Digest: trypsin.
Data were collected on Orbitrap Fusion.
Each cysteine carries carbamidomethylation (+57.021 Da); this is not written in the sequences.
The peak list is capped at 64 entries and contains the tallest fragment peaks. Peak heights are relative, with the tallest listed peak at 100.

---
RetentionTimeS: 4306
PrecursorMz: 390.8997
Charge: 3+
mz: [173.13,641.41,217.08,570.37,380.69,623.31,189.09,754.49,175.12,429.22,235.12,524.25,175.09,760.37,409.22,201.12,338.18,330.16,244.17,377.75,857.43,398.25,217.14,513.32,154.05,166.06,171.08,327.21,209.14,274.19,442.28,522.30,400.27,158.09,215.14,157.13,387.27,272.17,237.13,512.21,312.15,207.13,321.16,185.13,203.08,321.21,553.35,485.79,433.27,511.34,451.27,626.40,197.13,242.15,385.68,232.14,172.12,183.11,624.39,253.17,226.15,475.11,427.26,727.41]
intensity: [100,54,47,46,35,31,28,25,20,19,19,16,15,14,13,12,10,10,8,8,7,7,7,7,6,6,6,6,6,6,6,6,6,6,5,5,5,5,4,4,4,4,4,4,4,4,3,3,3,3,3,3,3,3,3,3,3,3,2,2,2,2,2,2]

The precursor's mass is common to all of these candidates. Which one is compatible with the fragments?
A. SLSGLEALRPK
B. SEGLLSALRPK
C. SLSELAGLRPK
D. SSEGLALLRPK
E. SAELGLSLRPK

The answer is C. b and y ions with a match: 5 for A, 3 for B, 9 for C, 2 for D and 2 for E.

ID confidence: near certain, 99%
What each peak is:
173.13  a2
183.11  b2-H2O
201.12  b2
226.15  y2-H2O
242.15  int LAG
244.17  y2
312.15  int LSE-H2O
321.21  y6++
327.21  int GLR
330.16  int LSE
377.75  y7++
398.25  int AGLR
400.27  y3
433.27  y8-H2O++
485.79  y9++
553.35  y5-NH3
570.37  y5
641.41  y6
754.49  y7
Probable co-eluting peptide: AMLPHVDSFR (3+), giving y1 175.12, b2 203.08, y3 409.22, y4 524.25, y5 623.31, y6 760.37, y7 857.43